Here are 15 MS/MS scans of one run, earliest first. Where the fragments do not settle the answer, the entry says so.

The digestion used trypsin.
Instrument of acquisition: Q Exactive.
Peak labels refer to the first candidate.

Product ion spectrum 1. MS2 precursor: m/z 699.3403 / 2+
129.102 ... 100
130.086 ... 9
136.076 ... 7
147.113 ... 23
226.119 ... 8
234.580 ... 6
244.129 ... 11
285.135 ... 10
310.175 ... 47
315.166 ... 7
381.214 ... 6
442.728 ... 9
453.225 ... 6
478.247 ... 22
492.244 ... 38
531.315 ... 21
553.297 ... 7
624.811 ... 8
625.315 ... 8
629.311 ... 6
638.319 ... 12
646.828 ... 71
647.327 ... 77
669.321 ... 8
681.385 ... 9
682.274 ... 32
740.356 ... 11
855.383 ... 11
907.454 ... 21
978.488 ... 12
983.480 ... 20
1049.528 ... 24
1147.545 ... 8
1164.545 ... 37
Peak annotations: none made
Assignment: not identified

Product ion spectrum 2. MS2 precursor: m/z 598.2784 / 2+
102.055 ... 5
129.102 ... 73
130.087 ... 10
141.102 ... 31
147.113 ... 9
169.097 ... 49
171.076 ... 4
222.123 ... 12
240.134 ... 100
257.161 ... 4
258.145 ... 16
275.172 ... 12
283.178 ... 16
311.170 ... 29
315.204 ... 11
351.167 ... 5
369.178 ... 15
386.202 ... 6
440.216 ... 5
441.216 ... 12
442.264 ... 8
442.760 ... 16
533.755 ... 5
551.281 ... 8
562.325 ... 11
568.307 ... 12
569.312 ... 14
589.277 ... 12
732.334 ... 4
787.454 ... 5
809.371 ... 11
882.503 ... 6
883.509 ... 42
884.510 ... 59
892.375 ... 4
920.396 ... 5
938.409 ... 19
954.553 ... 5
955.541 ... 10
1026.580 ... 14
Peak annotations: 240.13 b2-H2O, 129.10 y1-H2O, 938.41 y7, 258.15 b2, 369.18 b3-H2O, 589.28 prec-H2O^2, 275.17 y2, 809.37 y6, 130.09 y1-NH3, 147.11 y1, 551.28 y4, 386.20 y3-H2O, 920.40 y7-H2O, 533.76 y8^2, 102.06 a1, 257.16 y2-H2O
Assignment: EKEEEFEQK
Certainty: 98%
Theoretical neutral mass: 1194.5404 Da | Intensity explained: 45%

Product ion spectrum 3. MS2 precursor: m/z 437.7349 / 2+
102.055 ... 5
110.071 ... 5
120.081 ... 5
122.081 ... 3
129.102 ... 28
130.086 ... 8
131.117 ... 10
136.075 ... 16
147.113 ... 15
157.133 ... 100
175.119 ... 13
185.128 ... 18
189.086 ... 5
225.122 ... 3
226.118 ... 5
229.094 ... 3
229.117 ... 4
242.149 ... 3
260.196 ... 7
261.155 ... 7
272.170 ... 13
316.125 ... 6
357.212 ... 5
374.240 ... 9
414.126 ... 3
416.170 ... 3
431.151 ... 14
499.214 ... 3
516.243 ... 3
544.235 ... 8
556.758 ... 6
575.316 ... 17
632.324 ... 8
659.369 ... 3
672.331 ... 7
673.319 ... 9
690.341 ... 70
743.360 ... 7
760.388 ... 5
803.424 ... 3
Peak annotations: 157.13 a2, 690.34 y6, 129.10 y1-H2O, 185.13 b2, 575.32 y5, 147.11 y1, 431.15 internal DSNN, 673.32 y6-NH3, 374.24 y3, 130.09 y1-NH3, 672.33 y6-H2O, 260.20 y2, 316.13 internal SNN, 357.21 y3-NH3, 229.12 internal LD, 229.09 internal NN, 803.42 y7
Assignment: ALDSNNLK
Certainty: 85%
Runners-up: AIDSNNLK (confidence 10%)
These differ only by I and L, which have the same mass.
Theoretical neutral mass: 873.4556 Da | Intensity explained: 70%

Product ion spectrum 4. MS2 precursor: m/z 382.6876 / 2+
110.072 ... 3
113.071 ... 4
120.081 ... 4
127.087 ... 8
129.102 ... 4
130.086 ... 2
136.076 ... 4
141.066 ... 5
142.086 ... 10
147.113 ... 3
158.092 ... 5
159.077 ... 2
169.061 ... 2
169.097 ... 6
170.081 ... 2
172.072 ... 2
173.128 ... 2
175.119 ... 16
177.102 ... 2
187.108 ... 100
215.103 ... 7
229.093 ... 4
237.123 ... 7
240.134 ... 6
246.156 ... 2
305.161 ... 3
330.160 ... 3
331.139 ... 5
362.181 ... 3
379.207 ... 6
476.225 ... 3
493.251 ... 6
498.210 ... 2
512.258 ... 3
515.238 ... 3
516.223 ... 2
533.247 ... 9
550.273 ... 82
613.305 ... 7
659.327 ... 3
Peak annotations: 187.11 a2, 550.27 y5, 175.12 y1, 533.25 y5-NH3, 215.10 b2, 493.25 y4, 379.21 y3, 158.09 y1-NH3, 120.08 immonium F, 229.09 internal GNG, 476.23 y4-NH3, 305.16 y2-NH3, 362.18 y3-NH3, 172.07 internal GN
Assignment: DVGNGFR
Certainty: 85%
Runners-up: other (confidence 15%)
Theoretical neutral mass: 763.3613 Da | Intensity explained: 71%

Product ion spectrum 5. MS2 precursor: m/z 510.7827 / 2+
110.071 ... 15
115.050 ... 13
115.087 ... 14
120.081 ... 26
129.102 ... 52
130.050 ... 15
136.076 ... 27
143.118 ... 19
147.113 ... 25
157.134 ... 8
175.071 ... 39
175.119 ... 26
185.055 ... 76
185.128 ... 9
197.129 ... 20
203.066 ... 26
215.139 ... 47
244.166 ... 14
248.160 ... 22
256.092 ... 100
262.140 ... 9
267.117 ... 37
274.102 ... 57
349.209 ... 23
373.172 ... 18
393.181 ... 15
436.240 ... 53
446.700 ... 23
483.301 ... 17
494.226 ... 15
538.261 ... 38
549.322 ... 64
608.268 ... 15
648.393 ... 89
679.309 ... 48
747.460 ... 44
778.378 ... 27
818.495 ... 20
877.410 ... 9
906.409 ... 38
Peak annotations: none made
Assignment: none found

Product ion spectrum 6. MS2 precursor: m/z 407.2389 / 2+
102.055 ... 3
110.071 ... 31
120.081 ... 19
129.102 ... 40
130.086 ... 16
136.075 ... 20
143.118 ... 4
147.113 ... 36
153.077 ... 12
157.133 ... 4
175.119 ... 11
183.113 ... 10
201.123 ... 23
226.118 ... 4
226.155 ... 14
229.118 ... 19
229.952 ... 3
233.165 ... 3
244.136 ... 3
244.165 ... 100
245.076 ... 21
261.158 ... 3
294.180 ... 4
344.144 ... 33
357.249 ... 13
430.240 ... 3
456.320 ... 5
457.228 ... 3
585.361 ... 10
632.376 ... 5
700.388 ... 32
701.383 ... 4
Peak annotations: 244.17 y2, 129.10 y1-H2O, 147.11 y1, 344.14 b3, 201.12 a2, 245.08 internal ED, 229.12 b2, 130.09 y1-NH3, 226.16 y2-H2O, 357.25 y3, 585.36 y5, 457.23 b4, 102.06 immonium E
Assignment: VEDIIPK
Certainty: 85%
Runners-up: other (confidence 15%)
Theoretical neutral mass: 812.4644 Da | Intensity explained: 65%

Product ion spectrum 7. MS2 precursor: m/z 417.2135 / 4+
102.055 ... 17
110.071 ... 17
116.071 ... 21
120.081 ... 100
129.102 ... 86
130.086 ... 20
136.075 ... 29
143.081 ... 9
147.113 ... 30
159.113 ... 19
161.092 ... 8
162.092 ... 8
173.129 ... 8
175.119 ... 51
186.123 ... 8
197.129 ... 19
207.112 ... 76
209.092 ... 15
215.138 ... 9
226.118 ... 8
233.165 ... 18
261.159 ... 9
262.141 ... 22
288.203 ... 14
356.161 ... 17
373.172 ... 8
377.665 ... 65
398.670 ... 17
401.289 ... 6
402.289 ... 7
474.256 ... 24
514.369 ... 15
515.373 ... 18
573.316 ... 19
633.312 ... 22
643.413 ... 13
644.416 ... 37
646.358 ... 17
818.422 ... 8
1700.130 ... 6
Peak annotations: none made
Assignment: no peptide assigned

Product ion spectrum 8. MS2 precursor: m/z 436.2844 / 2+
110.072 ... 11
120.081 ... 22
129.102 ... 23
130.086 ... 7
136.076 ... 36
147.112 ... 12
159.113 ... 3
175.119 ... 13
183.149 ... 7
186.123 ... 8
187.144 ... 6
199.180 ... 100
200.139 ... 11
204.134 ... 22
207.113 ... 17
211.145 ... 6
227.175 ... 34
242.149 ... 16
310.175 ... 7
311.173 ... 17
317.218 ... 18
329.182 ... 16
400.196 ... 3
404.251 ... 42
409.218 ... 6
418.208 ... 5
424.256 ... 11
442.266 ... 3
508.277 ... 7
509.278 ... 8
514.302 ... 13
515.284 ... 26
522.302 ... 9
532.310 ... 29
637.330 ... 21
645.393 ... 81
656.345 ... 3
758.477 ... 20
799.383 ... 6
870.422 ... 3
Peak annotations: 199.18 a2, 645.39 y6, 404.25 y4, 227.18 b2, 532.31 y5, 515.28 y5-NH3, 129.10 y1-H2O, 204.13 y2, 758.48 y7, 317.22 y3, 311.17 internal IQS-H2O, 242.15 internal IQ, 329.18 internal IQS, 514.30 y5-H2O, 147.11 y1, 186.12 y2-H2O, 130.09 y1-NH3, 442.27 internal LIQS
Assignment: LLIQSLGK
Certainty: 99%
Theoretical neutral mass: 870.5539 Da | Intensity explained: 69%

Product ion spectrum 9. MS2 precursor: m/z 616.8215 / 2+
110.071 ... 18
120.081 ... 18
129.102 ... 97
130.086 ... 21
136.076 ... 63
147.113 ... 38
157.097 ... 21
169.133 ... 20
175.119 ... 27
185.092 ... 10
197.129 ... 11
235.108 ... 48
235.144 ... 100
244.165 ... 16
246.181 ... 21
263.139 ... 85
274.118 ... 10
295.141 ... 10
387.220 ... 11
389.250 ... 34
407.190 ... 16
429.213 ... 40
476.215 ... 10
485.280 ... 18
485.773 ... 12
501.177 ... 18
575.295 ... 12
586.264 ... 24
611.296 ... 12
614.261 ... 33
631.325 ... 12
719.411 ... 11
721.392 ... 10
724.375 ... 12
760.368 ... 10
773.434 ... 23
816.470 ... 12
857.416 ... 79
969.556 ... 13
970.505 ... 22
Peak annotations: 235.14 a2, 129.10 y1-H2O, 263.14 b2, 857.42 y7, 136.08 immonium Y, 429.21 y7^2, 147.11 y1, 614.26 internal PEC[Carbamidomethyl]NL, 970.51 y8, 130.09 y1-NH3, 501.18 internal PEC[Carbamidomethyl]N, 244.17 y2, 631.33 y5, 760.37 y6
Assignment: VYLPEC[Carbamidomethyl]NLPK
Certainty: 95%
Theoretical neutral mass: 1231.6271 Da | Intensity explained: 59%

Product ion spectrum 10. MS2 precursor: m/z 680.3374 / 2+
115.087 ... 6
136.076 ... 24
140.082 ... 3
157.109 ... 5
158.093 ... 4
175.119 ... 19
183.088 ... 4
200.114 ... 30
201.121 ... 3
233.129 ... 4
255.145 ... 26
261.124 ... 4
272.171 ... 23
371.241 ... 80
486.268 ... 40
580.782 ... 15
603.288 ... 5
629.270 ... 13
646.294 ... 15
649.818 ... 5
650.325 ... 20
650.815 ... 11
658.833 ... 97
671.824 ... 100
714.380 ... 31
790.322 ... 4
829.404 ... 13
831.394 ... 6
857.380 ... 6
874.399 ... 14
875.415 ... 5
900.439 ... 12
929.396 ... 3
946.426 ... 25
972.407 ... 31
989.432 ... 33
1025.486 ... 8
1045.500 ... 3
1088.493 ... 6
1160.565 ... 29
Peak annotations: none made
Assignment: no peptide assigned

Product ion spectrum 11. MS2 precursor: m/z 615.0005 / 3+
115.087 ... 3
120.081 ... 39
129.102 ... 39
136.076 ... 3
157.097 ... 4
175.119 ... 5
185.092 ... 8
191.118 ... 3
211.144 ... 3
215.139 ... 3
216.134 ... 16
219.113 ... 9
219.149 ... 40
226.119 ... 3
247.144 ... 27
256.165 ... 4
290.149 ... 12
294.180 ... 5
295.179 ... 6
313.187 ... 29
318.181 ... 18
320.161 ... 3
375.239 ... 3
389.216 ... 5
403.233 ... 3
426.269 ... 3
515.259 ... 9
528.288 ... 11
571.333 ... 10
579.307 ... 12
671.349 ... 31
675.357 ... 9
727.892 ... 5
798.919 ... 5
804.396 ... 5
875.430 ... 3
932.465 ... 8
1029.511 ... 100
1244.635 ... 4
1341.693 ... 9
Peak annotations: none made
Assignment: none found

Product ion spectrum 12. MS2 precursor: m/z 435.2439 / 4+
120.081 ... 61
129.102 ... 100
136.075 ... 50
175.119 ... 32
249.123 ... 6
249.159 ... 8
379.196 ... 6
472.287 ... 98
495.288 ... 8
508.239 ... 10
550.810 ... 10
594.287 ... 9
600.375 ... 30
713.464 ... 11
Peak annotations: 472.29 y4, 120.08 immonium F, 136.08 immonium Y, 175.12 y1, 600.38 y5, 713.46 y6, 508.24 b4, 550.81 y9-NH3^2, 495.29 y8^2, 379.20 b3
Assignment: SKYELQEFLKPSLR
Certainty: 99%
Theoretical neutral mass: 1736.9461 Da | Intensity explained: 72%

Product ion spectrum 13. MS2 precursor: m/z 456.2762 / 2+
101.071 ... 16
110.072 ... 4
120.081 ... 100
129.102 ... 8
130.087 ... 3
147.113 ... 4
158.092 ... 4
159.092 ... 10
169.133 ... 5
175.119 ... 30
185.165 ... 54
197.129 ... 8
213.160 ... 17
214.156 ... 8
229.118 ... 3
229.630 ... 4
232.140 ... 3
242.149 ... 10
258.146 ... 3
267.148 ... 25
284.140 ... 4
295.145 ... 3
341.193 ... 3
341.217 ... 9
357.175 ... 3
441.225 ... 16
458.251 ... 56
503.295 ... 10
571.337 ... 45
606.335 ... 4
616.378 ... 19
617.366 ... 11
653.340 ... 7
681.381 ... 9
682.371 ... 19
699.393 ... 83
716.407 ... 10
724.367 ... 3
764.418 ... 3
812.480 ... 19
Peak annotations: 699.39 y5, 458.25 y3, 185.17 a2, 571.34 y4, 175.12 y1, 682.37 y5-NH3, 812.48 y6, 213.16 b2, 441.23 y3-NH3, 101.07 immonium Q, 242.15 internal LQ, 159.09 immonium W, 341.22 b3, 214.16 internal LQ-CO, 158.09 y1-NH3, 284.14 internal PW
Assignment: VLQLPWR
Certainty: 90%
Theoretical neutral mass: 910.5389 Da | Intensity explained: 61%

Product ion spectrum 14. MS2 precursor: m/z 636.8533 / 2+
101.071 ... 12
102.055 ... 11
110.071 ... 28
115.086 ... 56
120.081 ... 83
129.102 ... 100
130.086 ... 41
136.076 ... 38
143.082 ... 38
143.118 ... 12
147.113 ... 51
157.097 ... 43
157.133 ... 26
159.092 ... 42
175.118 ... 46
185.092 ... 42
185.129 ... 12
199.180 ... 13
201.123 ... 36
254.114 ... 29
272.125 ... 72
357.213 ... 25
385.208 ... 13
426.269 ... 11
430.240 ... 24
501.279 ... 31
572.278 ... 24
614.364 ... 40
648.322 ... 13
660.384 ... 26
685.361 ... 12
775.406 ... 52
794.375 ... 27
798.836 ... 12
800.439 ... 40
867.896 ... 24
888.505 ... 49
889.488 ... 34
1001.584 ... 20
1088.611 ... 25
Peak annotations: 272.13 b3, 775.41 y6, 888.51 y7, 175.12 y1, 157.10 a2, 185.09 b2, 254.11 b3-H2O, 660.38 y5, 357.21 a4, 1088.61 y9, 1001.58 y8, 385.21 b4, 101.07 immonium Q
Assignment: SPSLLDLIQMR
Certainty: 98%
Theoretical neutral mass: 1271.6908 Da | Intensity explained: 34%

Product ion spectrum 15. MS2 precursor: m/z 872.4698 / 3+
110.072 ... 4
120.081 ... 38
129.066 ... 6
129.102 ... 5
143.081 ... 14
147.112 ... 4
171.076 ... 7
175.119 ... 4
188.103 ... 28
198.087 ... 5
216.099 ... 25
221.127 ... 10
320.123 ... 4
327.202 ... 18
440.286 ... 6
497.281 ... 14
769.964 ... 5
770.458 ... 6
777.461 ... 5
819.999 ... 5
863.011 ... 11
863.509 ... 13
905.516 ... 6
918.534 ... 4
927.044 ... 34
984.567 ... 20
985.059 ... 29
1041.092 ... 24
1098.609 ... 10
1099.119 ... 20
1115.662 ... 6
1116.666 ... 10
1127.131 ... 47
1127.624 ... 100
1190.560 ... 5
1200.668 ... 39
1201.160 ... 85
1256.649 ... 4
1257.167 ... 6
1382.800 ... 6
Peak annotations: none made
Assignment: not identified